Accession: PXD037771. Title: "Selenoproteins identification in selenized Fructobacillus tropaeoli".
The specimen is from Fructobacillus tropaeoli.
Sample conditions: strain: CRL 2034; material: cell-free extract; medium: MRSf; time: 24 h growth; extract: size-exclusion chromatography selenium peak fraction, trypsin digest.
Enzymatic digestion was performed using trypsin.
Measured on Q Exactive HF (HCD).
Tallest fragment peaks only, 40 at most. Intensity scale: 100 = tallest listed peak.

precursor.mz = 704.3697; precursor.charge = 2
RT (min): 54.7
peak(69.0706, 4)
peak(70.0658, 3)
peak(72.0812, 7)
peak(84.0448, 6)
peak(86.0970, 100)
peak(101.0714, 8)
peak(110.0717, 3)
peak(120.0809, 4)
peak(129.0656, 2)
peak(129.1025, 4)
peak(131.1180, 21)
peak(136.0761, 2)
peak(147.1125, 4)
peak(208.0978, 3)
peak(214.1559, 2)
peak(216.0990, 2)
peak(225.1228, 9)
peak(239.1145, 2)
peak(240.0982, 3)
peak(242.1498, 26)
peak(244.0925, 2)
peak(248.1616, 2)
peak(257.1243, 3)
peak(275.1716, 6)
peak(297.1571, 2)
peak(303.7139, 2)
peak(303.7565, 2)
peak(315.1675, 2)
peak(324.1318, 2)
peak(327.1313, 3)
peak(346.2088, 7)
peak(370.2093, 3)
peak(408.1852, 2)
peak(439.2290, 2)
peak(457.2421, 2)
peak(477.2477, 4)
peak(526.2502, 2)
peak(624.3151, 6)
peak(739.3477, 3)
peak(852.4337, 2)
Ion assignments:
m/z 147.1125: y1
m/z 275.1716: y3
m/z 346.2088: y4
m/z 477.2477: y5
m/z 624.3151: y6
m/z 739.3477: y7
m/z 852.4337: y8
m/z 242.1498: b2
m/z 370.2093: b3
m/z 457.2421: b4
m/z 129.1025: y1-H2O
m/z 225.1228: b2-NH3
m/z 439.2290: b4-H2O
m/z 214.1559: a2
m/z 129.0656: internal AG
m/z 216.0990: internal QS
m/z 257.1243: internal QQ
m/z 297.1571: internal QSV-H2O
m/z 315.1675: internal QSV
m/z 72.0812: immonium V
m/z 84.0448: immonium Q-NH3
m/z 86.0970: immonium L/I
m/z 101.0714: immonium Q
m/z 120.0809: immonium F
Peptide matches:
  IQQSVIDFMAGAK (99%)
Mods: none
Chemical formula: C62H102N16O19S
Error: +1.5 ppm
Explained intensity: 80%
Bonds covered: 10 of 12
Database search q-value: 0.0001
Order taken from the database: I1-Q2, G11-A12